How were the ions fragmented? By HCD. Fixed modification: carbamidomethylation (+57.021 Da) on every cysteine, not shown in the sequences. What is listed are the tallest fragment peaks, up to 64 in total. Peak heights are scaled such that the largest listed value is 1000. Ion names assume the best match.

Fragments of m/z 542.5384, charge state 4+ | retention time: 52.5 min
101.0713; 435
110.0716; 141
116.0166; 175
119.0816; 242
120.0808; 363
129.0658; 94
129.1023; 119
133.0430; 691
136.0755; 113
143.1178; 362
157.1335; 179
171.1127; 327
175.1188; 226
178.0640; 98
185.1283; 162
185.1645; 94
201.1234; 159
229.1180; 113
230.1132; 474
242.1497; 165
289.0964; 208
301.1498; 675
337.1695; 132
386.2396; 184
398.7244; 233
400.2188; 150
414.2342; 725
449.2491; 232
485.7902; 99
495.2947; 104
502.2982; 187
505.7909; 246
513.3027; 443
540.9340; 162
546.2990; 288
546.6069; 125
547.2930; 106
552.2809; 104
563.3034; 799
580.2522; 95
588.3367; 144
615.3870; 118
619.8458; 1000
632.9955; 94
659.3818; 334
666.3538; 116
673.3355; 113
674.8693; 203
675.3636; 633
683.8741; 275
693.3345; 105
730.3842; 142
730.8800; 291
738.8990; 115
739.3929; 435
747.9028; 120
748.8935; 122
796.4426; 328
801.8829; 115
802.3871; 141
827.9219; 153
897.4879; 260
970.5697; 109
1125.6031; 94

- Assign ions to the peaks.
  101.0713 → Q immonium
110.0716 → H immonium
133.0430 → C(cam) immonium
157.1335 → int(AI-CO)
185.1283 → int(AI)
201.1234 → int(LD-CO)
229.1180 → int(LD)
230.1132 → b2+
242.1497 → int(QL)
289.0964 → int(CQ)
301.1498 → b3+
386.2396 → a4+
398.7244 → y6++
414.2342 → b4+
449.2491 → y7++
495.2947 → b5-H2O+
505.7909 → y8++
513.3027 → b5+
546.2990 → y4+
552.2809 → y13+++
563.3034 → y9++
619.8458 → y10++
659.3818 → y5+
673.3355 → b6+
674.8693 → y11-H2O++
675.3636 → y11-NH3++
683.8741 → y11++
738.8990 → y12-H2O++
739.3929 → y12-NH3++
747.9028 → y12++
796.4426 → y6+
827.9219 → y13++
897.4879 → y7+
1125.6031 → y9+

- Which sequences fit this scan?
  TQAIVCQQLDLTHLKERN
Conf.: high

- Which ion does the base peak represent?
  That's y10++ at m/z 619.8458, in other words the last 10 residues (LDLTHLKERN), charge 2+.

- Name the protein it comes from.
  ATP-binding cassette sub-family E member 1 (ABCE1, P61221), residues 196 to 213.

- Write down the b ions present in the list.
  b2, b3, b4, b5 and b6.